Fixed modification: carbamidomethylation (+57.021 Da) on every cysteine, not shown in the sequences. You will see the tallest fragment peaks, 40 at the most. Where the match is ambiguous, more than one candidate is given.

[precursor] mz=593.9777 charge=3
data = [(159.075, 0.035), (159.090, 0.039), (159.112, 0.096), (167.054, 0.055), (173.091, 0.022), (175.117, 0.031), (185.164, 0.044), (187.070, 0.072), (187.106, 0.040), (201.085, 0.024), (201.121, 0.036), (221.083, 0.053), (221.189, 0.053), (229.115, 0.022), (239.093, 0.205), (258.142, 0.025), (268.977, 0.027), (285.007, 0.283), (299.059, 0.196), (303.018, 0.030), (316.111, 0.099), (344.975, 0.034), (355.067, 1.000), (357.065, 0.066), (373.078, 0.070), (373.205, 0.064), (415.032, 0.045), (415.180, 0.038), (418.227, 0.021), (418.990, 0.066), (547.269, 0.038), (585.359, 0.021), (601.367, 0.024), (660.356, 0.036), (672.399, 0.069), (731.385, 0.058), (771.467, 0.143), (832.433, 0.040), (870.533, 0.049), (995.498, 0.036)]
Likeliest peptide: SVAEWIVYTALEEAAK
Probability: 0.90
PTMs: none; Formula: C82H126N18O26; Theoretical neutral mass: 1778.9091 Da; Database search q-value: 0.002; Precursor neutral mass: 1778.911 Da
Ions assigned: {"159.090": "Imm-W", "159.112": "a2+", "187.106": "b2+", "201.121": "y2-NH3+", "258.142": "b3+", "418.227": "y4+", "547.269": "y5+", "660.356": "y6+", "731.385": "y7+", "832.433": "y8+", "995.498": "y9+"}

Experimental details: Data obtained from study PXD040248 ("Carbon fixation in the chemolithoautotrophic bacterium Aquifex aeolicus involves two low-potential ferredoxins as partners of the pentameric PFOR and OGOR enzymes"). Derived from Aquifex aeolicus. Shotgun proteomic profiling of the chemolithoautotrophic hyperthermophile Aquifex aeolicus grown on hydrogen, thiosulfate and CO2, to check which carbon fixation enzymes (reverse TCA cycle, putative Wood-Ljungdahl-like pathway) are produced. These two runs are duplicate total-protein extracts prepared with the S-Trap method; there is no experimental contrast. Experimental condition: strain: VF5; material: cells; medium: SME mineral medium with thiosulfate under H2/CO2; time: late exponential phase; extract: total protein extract (5% SDS), S-Trap digestion. The digest was prepared with trypsin. Peptides were fragmented with HCD and the spectra were recorded on Q Exactive.